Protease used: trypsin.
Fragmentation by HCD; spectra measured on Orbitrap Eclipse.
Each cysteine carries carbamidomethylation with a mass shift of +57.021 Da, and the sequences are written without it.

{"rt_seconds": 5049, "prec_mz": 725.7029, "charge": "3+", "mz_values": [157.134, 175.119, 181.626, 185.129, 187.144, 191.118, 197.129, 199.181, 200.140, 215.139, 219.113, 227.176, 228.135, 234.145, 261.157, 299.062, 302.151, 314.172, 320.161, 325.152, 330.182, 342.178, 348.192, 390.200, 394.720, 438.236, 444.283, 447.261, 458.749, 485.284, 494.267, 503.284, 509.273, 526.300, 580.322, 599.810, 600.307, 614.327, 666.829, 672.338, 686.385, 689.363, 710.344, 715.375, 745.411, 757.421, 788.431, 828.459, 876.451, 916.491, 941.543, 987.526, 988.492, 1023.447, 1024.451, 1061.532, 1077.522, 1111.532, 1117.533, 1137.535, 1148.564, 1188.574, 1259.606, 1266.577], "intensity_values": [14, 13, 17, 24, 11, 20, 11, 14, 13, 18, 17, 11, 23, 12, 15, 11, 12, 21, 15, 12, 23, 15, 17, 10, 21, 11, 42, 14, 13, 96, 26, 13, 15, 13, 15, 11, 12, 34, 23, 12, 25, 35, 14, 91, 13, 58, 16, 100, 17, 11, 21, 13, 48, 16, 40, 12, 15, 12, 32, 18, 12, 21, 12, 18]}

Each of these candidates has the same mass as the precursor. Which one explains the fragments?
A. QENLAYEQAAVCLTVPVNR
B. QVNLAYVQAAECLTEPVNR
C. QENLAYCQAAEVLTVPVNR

B, QVNLAYVQAAECLTEPVNR. Counting the matched b and y ions gives 2 for A, 16 for B and 2 for C.

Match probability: 99%
Fragment ions:
157.134 → int(LA-CO)
175.119 → y1
185.129 → int(LA)
187.144 → int(LT-CO)
197.129 → int(PV)
200.140 → a2
215.139 → int(LT)
228.135 → b2
325.152 → b3-NH3
342.178 → b3
348.192 → int(LAY)
438.236 → b4-NH3
447.261 → int(LAYV)
485.284 → y4
509.273 → b5-NH3
526.300 → b5
614.327 → y5
672.338 → b6-NH3
689.363 → b6
715.375 → y6
788.431 → b7
828.459 → y7
916.491 → b8
987.526 → b9
988.492 → y8
1117.533 → y9
1188.574 → y10
1259.606 → y11